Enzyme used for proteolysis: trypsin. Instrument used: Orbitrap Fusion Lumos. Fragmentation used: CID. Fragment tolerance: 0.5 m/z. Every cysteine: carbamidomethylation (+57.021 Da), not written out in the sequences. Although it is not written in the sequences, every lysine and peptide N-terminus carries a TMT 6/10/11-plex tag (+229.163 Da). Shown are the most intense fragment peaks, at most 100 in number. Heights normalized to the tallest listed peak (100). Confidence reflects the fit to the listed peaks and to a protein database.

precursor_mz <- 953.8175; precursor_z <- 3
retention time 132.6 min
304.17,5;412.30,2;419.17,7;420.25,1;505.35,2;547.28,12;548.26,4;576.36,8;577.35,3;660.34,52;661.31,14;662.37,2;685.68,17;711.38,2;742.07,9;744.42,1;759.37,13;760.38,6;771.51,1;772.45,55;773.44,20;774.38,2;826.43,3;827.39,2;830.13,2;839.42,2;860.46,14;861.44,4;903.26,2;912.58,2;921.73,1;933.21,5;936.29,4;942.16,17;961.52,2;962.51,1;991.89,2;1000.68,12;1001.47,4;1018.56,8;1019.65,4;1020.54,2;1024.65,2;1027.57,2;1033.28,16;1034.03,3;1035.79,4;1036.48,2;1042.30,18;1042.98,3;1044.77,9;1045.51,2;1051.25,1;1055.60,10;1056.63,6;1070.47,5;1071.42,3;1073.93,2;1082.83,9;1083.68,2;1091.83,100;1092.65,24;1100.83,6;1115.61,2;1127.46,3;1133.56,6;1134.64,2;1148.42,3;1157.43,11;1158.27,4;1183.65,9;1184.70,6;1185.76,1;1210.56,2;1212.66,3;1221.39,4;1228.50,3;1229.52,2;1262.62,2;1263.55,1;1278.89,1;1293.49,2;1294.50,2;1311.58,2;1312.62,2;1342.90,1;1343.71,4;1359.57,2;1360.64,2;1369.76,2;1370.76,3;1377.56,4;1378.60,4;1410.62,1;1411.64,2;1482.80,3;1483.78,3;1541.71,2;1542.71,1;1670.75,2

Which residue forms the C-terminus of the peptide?
Arginine [R].

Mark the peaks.
1091.83  b19-H2O(2+)
772.45  b6
660.34  y5
773.44  b6 iso1
1042.30  b18-H2O(2+)
860.46  y7
661.31  y5 iso1
759.37  y6
547.28  y4
1000.68  b17(2+)
1157.43  b20(2+)
1055.60  b9
742.07  b12(2+)
1183.65  b10
1044.77  y18(2+)
1018.56  y9
576.36  b4
419.17  y3
1184.70  b10 iso1
1133.56  y10
1056.63  b9 iso1
760.38  y6 iso1
304.17  y2
1377.56  y12
861.44  y7 iso1
548.26  y4 iso1
1019.65  y9 iso1
1378.60  y12 iso1
1482.80  b12
1483.78  b12 iso1
577.35  b4 iso1
1359.57  y12-H2O
1134.64  y10 iso1
1360.64  y12-H2O iso1

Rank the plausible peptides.
AFGAPVPSVQWLDEDGTTVLQDER
Reliability: 99%

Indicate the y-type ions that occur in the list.
y2, y3, y4, y5, y6, y7, y9, y10, y12 and y18.

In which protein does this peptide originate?
Neural cell adhesion molecule L1 (L1CAM, P32004), residues 450 to 473.

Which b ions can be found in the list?
b4, b6, b9, b10, b12, b17 and b20.